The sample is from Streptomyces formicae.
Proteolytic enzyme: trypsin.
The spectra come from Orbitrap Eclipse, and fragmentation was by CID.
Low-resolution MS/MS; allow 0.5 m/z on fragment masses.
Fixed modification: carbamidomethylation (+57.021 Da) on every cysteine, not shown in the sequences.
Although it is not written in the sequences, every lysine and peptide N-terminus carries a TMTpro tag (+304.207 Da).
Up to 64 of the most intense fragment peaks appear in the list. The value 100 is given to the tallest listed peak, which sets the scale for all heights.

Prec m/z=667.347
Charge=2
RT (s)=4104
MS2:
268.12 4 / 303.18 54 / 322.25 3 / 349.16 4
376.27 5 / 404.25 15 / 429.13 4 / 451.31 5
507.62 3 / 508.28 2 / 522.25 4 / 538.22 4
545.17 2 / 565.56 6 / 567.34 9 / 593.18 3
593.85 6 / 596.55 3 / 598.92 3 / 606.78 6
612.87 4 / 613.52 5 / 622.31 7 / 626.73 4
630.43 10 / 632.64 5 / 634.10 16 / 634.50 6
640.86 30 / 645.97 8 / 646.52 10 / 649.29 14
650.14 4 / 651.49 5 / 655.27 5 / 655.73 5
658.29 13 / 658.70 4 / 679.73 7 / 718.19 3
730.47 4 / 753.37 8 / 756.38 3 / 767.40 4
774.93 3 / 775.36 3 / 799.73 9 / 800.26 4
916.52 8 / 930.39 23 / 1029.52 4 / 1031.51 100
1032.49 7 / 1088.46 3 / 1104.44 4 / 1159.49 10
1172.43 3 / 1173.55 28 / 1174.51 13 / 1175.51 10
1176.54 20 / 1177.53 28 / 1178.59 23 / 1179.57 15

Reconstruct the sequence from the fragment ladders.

The neutral mass is 1332.679 Da for the 2+ precursor at m/z 667.347.

Take water plus a proton (19.018) as the start and read the y series from the C-terminus:
y? 303.18: +284.16 = maybe F + H, or H + M(+15.99), or Q + R; order not shown
y? 767.40: +464.22 = residues not identified by this step
y? 930.39: +162.99 = Y
Interval from the last y ion to the full peptide (MH+): 403.30 = V with the terminal +304.21

b series, read from the N-terminus, starting from a proton (1.007):
b1 404.25: +403.24 = V with the terminal +304.21
b2 567.34: +163.09 = Y
b3 753.37: +186.03 = W
b4 916.52: +163.15 = Y
b5 1031.51: +114.99 = D
b6 1088.46: +56.95 = G
b7 1159.49: +71.03 = A
MH+ minus water minus the last b ion: 156.19 = R

Answer: the peptide is VYWYDGAR, with calculated mass 1332.679 Da.

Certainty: 99%
Assigned peaks:
- 303.18: y3
- 376.27: a1
- 404.25: b1
- 567.34: b2
- 658.29: parent-H2O(2+)
- 753.37: b3
- 767.40: y6
- 916.52: b4
- 930.39: y7
- 1031.51: b5
- 1032.49: b5 isotope
- 1088.46: b6
- 1159.49: b7